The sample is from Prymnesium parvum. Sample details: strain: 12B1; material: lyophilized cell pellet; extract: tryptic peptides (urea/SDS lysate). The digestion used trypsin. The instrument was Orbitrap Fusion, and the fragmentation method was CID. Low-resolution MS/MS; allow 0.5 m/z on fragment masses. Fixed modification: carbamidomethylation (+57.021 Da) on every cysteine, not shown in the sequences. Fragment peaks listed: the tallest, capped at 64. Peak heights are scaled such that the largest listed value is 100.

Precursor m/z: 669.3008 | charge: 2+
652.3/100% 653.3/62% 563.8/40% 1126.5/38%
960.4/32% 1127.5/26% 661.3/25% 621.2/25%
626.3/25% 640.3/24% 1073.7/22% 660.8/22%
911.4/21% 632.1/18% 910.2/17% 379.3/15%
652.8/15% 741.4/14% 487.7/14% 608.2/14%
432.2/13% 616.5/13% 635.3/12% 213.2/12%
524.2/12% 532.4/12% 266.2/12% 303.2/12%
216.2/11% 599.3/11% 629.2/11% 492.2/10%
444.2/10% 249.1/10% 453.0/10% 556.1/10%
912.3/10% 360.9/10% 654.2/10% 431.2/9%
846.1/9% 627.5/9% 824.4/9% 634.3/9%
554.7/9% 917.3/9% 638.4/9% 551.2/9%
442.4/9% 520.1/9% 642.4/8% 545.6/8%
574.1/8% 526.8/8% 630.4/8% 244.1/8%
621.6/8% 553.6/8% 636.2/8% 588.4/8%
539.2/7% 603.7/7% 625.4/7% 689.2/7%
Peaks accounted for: 213.2 is b2, 492.2 is y5, 621.2 is y6, 910.2 is y9, 917.3 is b9
Rank 1: VISQSDSEAGGCK
Posterior probability: 0.90
Mods: only the fixed ones
Calculated monoisotopic mass: 1336.5929 Da
Error: -4.4 ppm
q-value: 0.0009
Taxon: Prymnesium parvum
Order not shown by the fragments: V1-I2, S3-Q4, S5-S7, G10-K13